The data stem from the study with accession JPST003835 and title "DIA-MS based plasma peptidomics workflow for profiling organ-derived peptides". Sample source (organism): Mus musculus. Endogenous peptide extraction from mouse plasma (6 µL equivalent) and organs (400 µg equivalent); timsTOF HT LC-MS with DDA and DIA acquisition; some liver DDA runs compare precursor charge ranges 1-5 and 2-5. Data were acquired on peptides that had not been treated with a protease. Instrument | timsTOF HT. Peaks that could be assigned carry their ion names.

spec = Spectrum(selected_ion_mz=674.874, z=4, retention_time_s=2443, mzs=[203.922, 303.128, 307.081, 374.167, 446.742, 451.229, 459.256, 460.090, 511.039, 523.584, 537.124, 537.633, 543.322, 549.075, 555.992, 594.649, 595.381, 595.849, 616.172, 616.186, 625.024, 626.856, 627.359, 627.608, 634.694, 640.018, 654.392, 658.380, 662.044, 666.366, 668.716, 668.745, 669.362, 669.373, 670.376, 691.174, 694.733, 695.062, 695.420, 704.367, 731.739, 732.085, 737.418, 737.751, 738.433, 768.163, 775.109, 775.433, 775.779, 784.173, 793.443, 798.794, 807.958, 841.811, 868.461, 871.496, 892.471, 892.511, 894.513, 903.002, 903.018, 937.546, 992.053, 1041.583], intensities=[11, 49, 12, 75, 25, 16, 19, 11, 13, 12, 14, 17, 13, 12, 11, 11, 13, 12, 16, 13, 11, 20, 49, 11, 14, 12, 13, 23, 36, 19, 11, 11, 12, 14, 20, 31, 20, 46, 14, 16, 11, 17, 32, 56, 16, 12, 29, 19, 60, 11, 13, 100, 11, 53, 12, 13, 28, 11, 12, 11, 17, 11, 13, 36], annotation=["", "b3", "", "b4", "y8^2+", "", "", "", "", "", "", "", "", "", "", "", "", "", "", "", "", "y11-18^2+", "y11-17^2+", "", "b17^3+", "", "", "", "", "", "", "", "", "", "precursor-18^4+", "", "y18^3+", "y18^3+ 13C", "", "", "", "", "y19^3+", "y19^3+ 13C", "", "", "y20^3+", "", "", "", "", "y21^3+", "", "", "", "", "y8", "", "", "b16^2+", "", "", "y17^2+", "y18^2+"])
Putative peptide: SSQALQVLENSLRKHLPESLKVYG (good, 90%)
Bond coverage: 7 of 23
Protein match: Glycine N-acyltransferase-like protein Keg1 (Keg1, Q9DCY0)
Organism: Mus musculus
Residues the ladder does not order: S1-Q3, L8-L16, E18-G24